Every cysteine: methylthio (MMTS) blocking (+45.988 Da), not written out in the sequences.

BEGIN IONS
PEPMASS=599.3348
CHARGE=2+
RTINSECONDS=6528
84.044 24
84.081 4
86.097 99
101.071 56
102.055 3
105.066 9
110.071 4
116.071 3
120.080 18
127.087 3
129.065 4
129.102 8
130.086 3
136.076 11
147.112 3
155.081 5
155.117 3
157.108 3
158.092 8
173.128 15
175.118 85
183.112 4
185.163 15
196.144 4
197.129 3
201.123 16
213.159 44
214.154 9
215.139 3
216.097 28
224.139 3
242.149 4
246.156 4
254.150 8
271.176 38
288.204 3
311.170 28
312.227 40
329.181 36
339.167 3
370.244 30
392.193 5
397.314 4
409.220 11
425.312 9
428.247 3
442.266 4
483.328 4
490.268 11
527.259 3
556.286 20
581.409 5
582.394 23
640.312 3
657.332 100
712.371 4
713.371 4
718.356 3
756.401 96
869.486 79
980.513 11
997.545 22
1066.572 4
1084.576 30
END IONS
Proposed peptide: ISQLVTFYAR (99%)
Modifications: none
Chemical formula: C56H88N14O15
Species: Saccharomyces cerevisiae
Interpreted peaks:
  175.118 y1
  246.156 y2
  409.220 y3
  556.286 y4
  657.332 y5
  756.401 y6
  869.486 y7
  997.545 y8
  1084.576 y9
  201.123 b2
  329.181 b3
  442.266 b4
  157.108 y1-H2O
  158.092 y1-NH3
  392.193 y3-NH3
  640.312 y5-NH3
  980.513 y8-NH3
  490.268 y8-H2O++
  1066.572 y9-H2O
  183.112 b2-H2O
  311.170 b3-H2O
  173.128 a2
  185.163 internal LV-CO
  213.159 internal LV
  214.154 internal QL-CO
  216.097 internal SQ
  242.149 internal QL
  428.247 internal SQLV
  84.044 Imm-Q-NH3
  86.097 Imm-L/I
  101.071 Imm-Q
  120.080 Imm-F
  136.076 Imm-Y

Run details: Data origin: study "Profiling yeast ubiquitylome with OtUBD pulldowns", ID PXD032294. The sample was sourced from Saccharomyces cerevisiae. Conditions of this sample: material: whole cell lysate, affinity pulldown eluate; medium: YPD; time: mid-exponential phase. enzyme=trypsin. MS used: Q Exactive.